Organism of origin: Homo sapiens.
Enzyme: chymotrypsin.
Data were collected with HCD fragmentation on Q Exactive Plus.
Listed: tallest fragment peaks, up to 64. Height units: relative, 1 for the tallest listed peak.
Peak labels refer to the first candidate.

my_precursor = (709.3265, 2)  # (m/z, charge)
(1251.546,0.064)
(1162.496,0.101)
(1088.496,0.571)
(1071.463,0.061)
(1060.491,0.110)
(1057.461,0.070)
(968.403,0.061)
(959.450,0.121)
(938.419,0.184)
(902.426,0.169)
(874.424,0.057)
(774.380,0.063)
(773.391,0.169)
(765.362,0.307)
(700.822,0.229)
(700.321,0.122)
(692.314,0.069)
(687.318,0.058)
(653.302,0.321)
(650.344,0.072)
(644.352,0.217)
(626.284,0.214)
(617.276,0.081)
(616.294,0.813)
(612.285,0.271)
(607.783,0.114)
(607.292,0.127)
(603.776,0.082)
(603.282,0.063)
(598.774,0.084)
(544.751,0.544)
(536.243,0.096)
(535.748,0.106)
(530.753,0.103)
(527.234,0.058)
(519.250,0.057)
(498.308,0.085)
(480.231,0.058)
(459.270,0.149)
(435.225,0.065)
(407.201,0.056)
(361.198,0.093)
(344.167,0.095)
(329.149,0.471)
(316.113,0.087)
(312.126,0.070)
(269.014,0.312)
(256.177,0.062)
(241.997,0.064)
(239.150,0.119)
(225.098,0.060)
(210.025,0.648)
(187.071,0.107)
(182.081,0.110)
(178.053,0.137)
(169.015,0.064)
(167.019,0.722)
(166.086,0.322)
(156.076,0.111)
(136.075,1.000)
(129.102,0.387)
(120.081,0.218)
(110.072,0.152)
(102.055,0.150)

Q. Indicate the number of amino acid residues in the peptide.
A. Its length is 11 residues.

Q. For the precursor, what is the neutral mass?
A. The neutral mass is 1416.638 Da, from (m/z − 1.00728) × 2.

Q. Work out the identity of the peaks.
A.
136.075: imm. Y
653.302: y4
765.362: b7
700.822: precursor-NH3++
110.072: imm. H
102.055: imm. E
607.292: b10++
700.321: precursor-H2O++
239.150: b2-NH3
1162.496: y9
344.167: y2-NH3
361.198: y2
316.113: internal AED
598.774: b10-NH3++
650.344: b6
1057.461: b9
256.177: b2
968.403: y7

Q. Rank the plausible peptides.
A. VRGHAEDYERW, 0.90

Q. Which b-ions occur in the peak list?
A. b2, b6, b7, b9 and b10.